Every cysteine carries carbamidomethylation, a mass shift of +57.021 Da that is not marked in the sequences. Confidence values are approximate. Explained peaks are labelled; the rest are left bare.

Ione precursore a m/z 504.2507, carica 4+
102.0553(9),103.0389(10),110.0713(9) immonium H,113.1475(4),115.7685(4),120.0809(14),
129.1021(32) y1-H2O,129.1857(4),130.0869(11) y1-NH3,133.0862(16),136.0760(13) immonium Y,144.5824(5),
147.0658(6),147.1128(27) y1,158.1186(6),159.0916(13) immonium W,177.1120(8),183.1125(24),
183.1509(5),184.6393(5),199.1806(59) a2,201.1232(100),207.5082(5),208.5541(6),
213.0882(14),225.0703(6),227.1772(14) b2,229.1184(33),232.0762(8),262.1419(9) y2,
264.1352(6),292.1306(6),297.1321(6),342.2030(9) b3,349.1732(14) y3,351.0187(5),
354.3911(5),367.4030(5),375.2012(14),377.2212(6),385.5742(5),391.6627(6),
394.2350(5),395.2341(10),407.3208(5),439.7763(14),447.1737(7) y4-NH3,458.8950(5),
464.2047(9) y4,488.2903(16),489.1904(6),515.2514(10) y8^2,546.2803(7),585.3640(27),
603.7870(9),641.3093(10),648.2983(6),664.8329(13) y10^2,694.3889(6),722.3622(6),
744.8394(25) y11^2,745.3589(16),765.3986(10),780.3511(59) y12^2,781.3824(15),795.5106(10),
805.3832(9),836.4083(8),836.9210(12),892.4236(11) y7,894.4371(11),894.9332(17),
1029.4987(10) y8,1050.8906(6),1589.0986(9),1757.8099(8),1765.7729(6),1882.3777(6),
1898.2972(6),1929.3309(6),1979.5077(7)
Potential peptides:
1. LLDIACWIHHKYN(+0.98)SDK 99%
Modifications: deamidation on N13; Calculated mass: 2012.9778 Da; Precursor mass error: -2.1 ppm; Share of listed intensity explained: 35%; Bonds covered: 11 of 15; Protein: Cathepsin D (CTSD, P07339); Position in protein: 112-127; Protein's organism: Homo sapiens; Order taken from the database: W7-I8, H10-Y12

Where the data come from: The analysed material came from Homo sapiens. Protease used: trypsin. For these spectra the fragmentation method was HCD.